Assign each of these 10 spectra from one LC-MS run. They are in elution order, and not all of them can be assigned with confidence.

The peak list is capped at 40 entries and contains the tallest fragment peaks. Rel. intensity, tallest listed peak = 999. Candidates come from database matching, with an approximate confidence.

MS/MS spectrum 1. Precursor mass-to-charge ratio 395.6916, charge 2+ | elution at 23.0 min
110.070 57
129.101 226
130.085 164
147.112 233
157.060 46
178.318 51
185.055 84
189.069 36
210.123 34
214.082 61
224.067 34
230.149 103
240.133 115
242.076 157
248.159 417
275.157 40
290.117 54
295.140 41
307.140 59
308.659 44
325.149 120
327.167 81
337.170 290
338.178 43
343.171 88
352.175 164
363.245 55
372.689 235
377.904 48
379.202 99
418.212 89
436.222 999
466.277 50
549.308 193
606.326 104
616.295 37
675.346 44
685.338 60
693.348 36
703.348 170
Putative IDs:
1) DS[-18.0106]GIGMTK (more likely than not)
2) D[-18.0106]SGIGMTK (less likely)
Positional isomers that this scan does not fully resolve.
Marked peaks under the best match: 147.112 (y1); 248.159 (y2); 379.202 (y3); 436.222 (y4); 549.308 (y5); 275.157 (y5^2+); 606.326 (y6); 675.346 (y7); 338.178 (y7^2+); 185.055 (b2); 242.076 (b3); 129.101 (y1-H2O); 130.085 (y1-NH3); 230.149 (y2-H2O); 418.212 (y4-H2O); 224.067 (b3-H2O); 157.060 (a2); 214.082 (a3); 189.069 (int(GM)); 240.133 (int(S[-18.0106]GI)); 290.117 (int(GMT))

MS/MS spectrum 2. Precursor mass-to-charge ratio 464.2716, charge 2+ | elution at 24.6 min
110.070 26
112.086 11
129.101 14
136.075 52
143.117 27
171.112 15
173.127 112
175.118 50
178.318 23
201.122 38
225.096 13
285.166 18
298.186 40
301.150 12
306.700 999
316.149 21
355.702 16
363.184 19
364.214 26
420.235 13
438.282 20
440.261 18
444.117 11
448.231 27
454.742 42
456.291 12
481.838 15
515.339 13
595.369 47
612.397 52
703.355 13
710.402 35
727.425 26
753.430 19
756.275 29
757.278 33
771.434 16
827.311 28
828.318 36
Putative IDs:
1) SIDPALRR (more likely than not)
2) TVDPRLAR (less likely)
More than one peptide fits the precursor and some of the fragments.
Marked peaks under the best match: 175.118 (y1); 515.339 (y4); 612.397 (y5); 306.700 (y5^2+); 727.425 (y6); 364.214 (y6^2+); 201.122 (b2); 316.149 (b3); 753.430 (b7); 595.369 (y5-NH3); 298.186 (y5-NH3^2+); 710.402 (y6-NH3); 355.702 (y6-NH3^2+); 173.127 (a2); 438.282 (int(PALR)); 112.086 (immonium R-NH3)

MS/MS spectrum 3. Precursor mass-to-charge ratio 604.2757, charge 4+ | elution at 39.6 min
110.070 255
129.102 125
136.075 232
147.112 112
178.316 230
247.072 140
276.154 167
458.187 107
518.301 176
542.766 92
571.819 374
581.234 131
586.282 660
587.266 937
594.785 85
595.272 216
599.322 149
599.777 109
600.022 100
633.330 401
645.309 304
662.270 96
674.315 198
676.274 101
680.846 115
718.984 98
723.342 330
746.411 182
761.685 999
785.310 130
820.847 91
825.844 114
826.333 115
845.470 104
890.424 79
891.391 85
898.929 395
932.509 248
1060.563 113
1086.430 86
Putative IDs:
1) MN[+0.9840]FSHGSYEYHQSVIDNTRK (almost certain)
Elemental formula: C104H152N30O35S | Explained intensity: 60% | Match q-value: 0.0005 | Order not shown by the fragments: G6-E9, N17-R19
Marked peaks: 147.112 (y1); 518.301 (y4); 633.330 (y5); 746.411 (y6); 845.470 (y7); 932.509 (y8); 1060.563 (y9); 599.322 (y10^2+); 680.846 (y11^2+); 898.929 (y15^2+); 645.309 (y16^3+); 674.315 (y17^3+); 723.342 (y18^3+); 761.685 (y19^3+); 247.072 (b2); 785.310 (b13^2+); 891.391 (b15^2+); 129.102 (y1-H2O); 890.424 (y15-NH3^2+); 825.844 (b14-H2O^2+); 826.333 (b14-NH3^2+); 599.777 (p-H2O^4+); 600.022 (p-NH3^4+); 110.070 (immonium H); 136.075 (immonium Y)

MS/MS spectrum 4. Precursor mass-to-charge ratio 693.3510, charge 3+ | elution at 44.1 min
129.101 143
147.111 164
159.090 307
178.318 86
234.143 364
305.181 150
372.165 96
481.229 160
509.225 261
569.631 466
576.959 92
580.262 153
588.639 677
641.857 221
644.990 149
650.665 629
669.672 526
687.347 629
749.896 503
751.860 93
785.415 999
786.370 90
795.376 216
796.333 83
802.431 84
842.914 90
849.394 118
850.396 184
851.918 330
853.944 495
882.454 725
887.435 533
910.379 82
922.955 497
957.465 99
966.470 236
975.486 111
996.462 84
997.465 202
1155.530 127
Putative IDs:
1) AGWGHASENPRLPESLAASK (almost certain)
Elemental formula: C90H140N28O29 | Explained intensity: 81% | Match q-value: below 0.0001 | Order not shown by the fragments: S7-E8, P10-L12, P13-E14
Marked peaks: 147.111 (y1); 234.143 (y2); 305.181 (y3); 802.431 (y8); 641.857 (y12^2+); 749.896 (y14^2+); 785.415 (y15^2+); 853.944 (y16^2+); 882.454 (y17^2+); 588.639 (y17^3+); 975.486 (y18^2+); 650.665 (y18^3+); 669.672 (y19^3+); 372.165 (b4); 509.225 (b5); 580.262 (b6); 796.333 (b8); 910.379 (b9); 751.860 (b14^2+); 795.376 (b15^2+); 851.918 (b16^2+); 887.435 (b17^2+); 922.955 (b18^2+); 966.470 (b19^2+); 129.101 (y1-H2O); 786.370 (b15-H2O^2+); 842.914 (b16-H2O^2+); 957.465 (b19-H2O^2+); 481.229 (a5); 159.090 (immonium W)

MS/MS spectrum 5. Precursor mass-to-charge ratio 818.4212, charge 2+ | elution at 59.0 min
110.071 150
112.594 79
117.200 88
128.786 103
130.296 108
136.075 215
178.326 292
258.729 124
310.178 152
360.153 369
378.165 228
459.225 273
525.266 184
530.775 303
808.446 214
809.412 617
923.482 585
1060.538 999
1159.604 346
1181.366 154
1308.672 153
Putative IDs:
1) EFTVVHN[+0.9840]GIITNYK (almost certain)
Elemental formula: C75H114N18O23 | Explained intensity: 83% | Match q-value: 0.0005 | Order not shown by the fragments: E1-T3, G8-I10, T11-N12, Y13-K14
Marked peaks: 310.178 (y2); 525.266 (y4); 808.446 (y7); 923.482 (y8); 1060.538 (y9); 530.775 (y9^2+); 1159.604 (y10); 378.165 (b3); 360.153 (b3-H2O); 459.225 (b4-H2O); 1308.672 (b12-H2O); 809.412 (p-H2O^2+); 110.071 (immonium H); 136.075 (immonium Y)

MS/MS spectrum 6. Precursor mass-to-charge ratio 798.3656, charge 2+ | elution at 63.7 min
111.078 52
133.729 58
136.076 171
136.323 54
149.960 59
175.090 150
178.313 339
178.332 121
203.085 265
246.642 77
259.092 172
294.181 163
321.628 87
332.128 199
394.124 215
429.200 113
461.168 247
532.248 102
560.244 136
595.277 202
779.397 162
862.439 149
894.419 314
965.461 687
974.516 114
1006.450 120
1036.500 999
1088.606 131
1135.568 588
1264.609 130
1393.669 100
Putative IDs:
1) MAQ[+0.9840]EVAADALGDEFK (almost certain)
Elemental formula: C68H106N16O26S | Explained intensity: 73% | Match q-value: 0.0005 | Order not shown by the fragments: M1-A2, A9-L10, G11-E13, F14-K15
Marked peaks: 294.181 (y2); 595.277 (y5); 779.397 (y7); 894.419 (y8); 965.461 (y9); 1036.500 (y10); 1135.568 (y11); 1264.609 (y12); 1393.669 (y13); 203.085 (b2); 332.128 (b3); 461.168 (b4); 560.244 (b5); 175.090 (a2); 532.248 (a5); 259.092 (int(Q[+0.9840]E)); 429.200 (int(AQ[+0.9840]EV))

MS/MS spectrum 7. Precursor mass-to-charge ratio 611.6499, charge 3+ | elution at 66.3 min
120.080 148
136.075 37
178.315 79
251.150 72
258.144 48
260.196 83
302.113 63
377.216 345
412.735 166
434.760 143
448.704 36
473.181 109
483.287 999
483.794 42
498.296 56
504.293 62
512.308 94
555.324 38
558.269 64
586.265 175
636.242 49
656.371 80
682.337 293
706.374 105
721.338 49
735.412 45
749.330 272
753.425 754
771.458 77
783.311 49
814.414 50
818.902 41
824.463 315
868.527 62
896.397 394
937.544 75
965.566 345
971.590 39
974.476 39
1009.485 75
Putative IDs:
1) IHAC[+47.9847]LYFIAPTGHTLK (highly likely)
Elemental formula: C84H129N21O23S | Explained intensity: 55% | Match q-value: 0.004 | Order not shown by the fragments: I1-H2, A3-C4, G12-T14, L15-K16
Marked peaks: 260.196 (y2); 555.324 (y5); 656.371 (y6); 753.425 (y7); 377.216 (y7^2+); 824.463 (y8); 412.735 (y8^2+); 937.544 (y9); 251.150 (b2); 473.181 (b4); 586.265 (b5); 749.330 (b6); 896.397 (b7); 448.704 (b7^2+); 1009.485 (b8); 735.412 (y7-H2O); 558.269 (a5); 721.338 (a6); 120.080 (immonium F); 136.075 (immonium Y)

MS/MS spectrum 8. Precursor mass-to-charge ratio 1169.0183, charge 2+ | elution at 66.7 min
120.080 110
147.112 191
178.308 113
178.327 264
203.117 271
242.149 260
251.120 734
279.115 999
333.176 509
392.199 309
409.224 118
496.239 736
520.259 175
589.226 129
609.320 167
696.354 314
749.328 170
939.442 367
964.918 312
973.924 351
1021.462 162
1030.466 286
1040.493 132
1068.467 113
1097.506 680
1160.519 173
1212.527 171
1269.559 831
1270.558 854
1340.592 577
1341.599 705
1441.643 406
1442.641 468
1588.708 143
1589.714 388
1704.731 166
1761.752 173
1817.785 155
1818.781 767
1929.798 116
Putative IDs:
1) FMIQGGDFTAGN[+0.9840]GTGGESIYGEK (almost certain)
Elemental formula: C101H149N25O37S | Explained intensity: 78% | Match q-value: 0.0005 | Order not shown by the fragments: F1-M2, G5-D7, G15-E17, G21-E22
Marked peaks: 147.112 (y1); 333.176 (y3); 496.239 (y4); 609.320 (y5); 696.354 (y6); 939.442 (y9); 1040.493 (y10); 1097.506 (y11); 1212.527 (y12); 1269.559 (y13); 1340.592 (y14); 1441.643 (y15); 1588.708 (y16); 1817.785 (y19); 279.115 (b2); 392.199 (b3); 520.259 (b4); 749.328 (b7); 1068.467 (b10); 964.918 (y20-NH3^2+); 1021.462 (y21-NH3^2+); 251.120 (a2); 1160.519 (p-NH3^2+); 242.149 (int(IQ)); 120.080 (immonium F); 1270.558 (y13 isotope); 1341.599 (y14 isotope); 1442.641 (y15 isotope)

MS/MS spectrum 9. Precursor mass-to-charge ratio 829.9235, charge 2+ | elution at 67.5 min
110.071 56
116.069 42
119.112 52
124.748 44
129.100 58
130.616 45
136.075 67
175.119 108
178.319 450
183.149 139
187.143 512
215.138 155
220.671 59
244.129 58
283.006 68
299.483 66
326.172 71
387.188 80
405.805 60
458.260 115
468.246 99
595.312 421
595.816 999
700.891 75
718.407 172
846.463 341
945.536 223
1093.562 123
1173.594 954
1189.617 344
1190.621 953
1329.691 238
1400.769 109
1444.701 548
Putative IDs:
1) TIDGVC[+125.0477]VQTETVLR (almost certain)
Elemental formula: C70H119N19O25S | Explained intensity: 43% | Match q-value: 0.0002 | Order not shown by the fragments: T1-I2, T9-L13
Marked peaks: 175.119 (y1); 718.407 (y6); 846.463 (y7); 945.536 (y8); 1173.594 (y9); 1329.691 (y11); 1444.701 (y12); 215.138 (b2); 387.188 (b4); 468.246 (b5-H2O); 187.143 (a2)

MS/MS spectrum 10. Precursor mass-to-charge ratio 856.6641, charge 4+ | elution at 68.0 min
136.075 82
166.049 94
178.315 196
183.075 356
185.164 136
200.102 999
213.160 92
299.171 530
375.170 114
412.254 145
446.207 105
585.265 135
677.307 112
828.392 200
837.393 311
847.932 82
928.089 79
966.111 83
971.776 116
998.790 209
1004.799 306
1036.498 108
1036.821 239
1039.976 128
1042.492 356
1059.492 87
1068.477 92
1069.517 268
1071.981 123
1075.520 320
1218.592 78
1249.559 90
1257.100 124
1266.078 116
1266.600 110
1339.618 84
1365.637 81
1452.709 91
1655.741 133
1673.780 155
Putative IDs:
1) AQVIVMNHPGQIGNGYAPVLDC[+125.0477]HTAH[+15.9949]IAC[+125.0477]K (less likely)
2) AQVIVMNHPGQIGNGYAPVLDC[+125.0477]H[+15.9949]TAHIAC[+125.0477]K (less likely)
Positional isomers that this scan does not fully resolve.
Marked peaks under the best match: 375.170 (y2); 446.207 (y3); 1249.559 (y9); 1673.780 (y13); 837.393 (y13^2+); 1039.976 (y17^2+); 1068.477 (y18^2+); 1266.078 (y22^2+); 928.089 (y24^3+); 971.776 (y25^3+); 1004.799 (y26^3+); 1042.492 (y27^3+); 1075.520 (y28^3+); 200.102 (b2); 299.171 (b3); 412.254 (b4); 1655.741 (y13-H2O); 828.392 (y13-H2O^2+); 1059.492 (y18-H2O^2+); 1257.100 (y22-H2O^2+); 183.075 (b2-NH3); 185.164 (int(VI-CO)); 213.160 (int(VI)); 136.075 (immonium Y)

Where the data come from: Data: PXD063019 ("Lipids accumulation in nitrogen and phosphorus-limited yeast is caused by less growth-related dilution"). The study covers Yarrowia lipolytica and Rhodotorula toruloides. Sample conditions: strain: IFO0880; material: cells; method: label-free data-dependent acquisition, Orbitrap Fusion Lumos. For digestion, trypsin was used. Fragment ions were generated by HCD.